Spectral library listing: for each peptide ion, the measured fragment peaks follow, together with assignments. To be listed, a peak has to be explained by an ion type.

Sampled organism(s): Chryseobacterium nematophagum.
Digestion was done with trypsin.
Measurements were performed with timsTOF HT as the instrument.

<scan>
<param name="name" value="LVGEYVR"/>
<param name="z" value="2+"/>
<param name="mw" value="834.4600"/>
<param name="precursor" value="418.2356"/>
<mzs>350.135 437.251 566.286 605.306 606.290 623.316 722.386</mzs>
<intensities>6 8 4 3 3 100 20</intensities>
<ann>"int GEY" "y3" "y4" "y5-18" "y5-17" "y5" "y6"</ann>
</scan>
Confidence: 99%